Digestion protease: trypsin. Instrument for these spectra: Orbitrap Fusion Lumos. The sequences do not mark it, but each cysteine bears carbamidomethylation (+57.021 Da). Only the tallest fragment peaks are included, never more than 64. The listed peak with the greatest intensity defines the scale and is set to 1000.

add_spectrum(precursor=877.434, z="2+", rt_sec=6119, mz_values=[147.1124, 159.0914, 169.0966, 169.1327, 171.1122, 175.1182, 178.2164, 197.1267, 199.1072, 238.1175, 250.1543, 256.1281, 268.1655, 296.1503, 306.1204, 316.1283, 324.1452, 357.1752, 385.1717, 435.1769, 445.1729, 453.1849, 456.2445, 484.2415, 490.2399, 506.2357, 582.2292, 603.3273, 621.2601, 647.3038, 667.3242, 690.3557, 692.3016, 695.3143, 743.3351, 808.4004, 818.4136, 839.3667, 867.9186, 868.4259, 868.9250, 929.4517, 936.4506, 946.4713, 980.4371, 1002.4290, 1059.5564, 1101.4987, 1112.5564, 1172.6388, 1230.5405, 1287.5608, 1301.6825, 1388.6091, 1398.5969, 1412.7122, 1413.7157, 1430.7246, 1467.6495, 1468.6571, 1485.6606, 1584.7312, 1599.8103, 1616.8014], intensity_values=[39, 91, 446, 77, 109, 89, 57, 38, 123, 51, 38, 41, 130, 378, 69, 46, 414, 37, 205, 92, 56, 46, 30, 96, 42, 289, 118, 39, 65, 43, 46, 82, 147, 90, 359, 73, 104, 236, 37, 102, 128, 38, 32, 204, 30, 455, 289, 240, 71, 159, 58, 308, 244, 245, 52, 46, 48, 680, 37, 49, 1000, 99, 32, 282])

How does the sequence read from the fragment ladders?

The precursor, m/z 877.434 with charge state 2+, has neutral mass 1752.853 Da.

Start at 19.018 (water plus a proton) and follow the y series from the C-terminus:
y1 175.1182: +156.1004 = R
y3 490.2399: +315.1217 = a gap consistent with E + W
y4 603.3273: +113.0874 = L/I
y5 690.3557: +87.0284 = S
y6 818.4136: +128.0579 = Q
y7 946.4713: +128.0577 = Q
y8 1059.5564: +113.0851 = L/I
y9 1172.6388: +113.0824 = L/I
y10 1301.6825: +129.0437 = E
y11 1430.7246: +129.0421 = E
y12 1616.8014: +186.0768 = W
Subtracting the last y ion from MH+: 137.06 = H

Here is the b series, read from the N-terminus and starting from a proton (1.007):
b2 324.1452: +323.1379 = a gap consistent with H + W
b3 453.1849: +129.0397 = E
b4 582.2292: +129.0443 = E
b5 695.3143: +113.0851 = L/I
b6 808.4004: +113.0861 = L/I
b7 936.4506: +128.0502 = Q

Partial sequence: HWEELLQQSL(315.1217 Da)R. I and L are not distinguished.

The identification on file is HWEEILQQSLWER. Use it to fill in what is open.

315.1217: WE, 315.122 by calculation
The whole peptide comes to 1752.858 Da, against 1752.853 measured.

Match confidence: firm
Peak labels: y11 1430.7246 | b2 324.1452 | a2 296.1503 | y8 1059.5564 | y12 1616.8014 | y10 1301.6825 | y7 946.4713 | y9 1172.6388 | precursor-NH3²⁺ 868.9250 | b4 582.2292 | y6 818.4136 | precursor-H2O²⁺ 868.4259 | b3-H2O 435.1769 | imm(W) 159.0914 | b5 695.3143 | y1 175.1182 | y5 690.3557 | b6 808.4004 | int WEE 445.1729 | y11-H2O 13C 1413.7157 | int WE 316.1283 | y11-H2O 1412.7122 | b3 453.1849 | y3 490.2399 | y4 603.3273 | y7-NH3 929.4517 | b7 936.4506